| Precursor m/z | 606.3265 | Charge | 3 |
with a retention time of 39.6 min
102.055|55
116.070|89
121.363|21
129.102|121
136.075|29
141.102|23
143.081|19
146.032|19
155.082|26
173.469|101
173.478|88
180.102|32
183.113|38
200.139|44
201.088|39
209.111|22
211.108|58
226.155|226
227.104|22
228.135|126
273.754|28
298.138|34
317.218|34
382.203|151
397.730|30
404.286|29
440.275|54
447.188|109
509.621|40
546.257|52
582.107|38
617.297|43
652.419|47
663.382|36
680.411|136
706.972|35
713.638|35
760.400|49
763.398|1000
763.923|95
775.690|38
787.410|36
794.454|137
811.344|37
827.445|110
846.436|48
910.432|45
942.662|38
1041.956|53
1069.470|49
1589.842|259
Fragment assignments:
- 317.218: y3
- 763.398: y7
- 382.203: y7(2+)
- 910.432: y8
- 1589.842: y14
- 228.135: b2
- 680.411: b6
- 794.454: b7
- 397.730: b7(2+)
- 129.102: y1-H2O
- 846.436: y8-CH4SO
- 617.297: y11-H2O(2+)
- 211.108: b2-NH3
- 663.382: b6-NH3
- 200.139: a2
- 652.419: a6
- 155.082: internal PG
- 226.155: internal PK
- 447.188: internal PGYE
- 546.257: internal PGYEV
- 102.055: immonium E
- 136.075: immonium Y
Rank 1: INPKINNLM[+15.9949]PGYEVAK
Confidence: probable
Formula: C81H133N21O24S; Precursor error: +1.3 ppm; Intensity explained: 68%; Backbone bonds with an ion: 6 of 15; Source protein: Ceramide glucosyltransferase (UGCG, Q16739); Residues: 121-136; Order not shown by the fragments: I1-N2, P3-N6, P10-E13, V14-K16

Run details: Biological source: Homo sapiens. Cells lysed, HLA-DQ purified with anti-DQ antibody (SPV-L3), peptides eluted with acetic acid, RP-HPLC fractionated, concatenated fractions analysed by nanoLC on Orbitrap Fusion, data-dependent acquisition. The sample: material: B lymphoblastoid cells (EBV-transformed), HLA-DQ8 immunopurified peptides; extract: anti-HLA-DQ immunoaffinity, acid elution. A protease was not used on the sample before the peptides were measured. Note that the instrument was Orbitrap Fusion.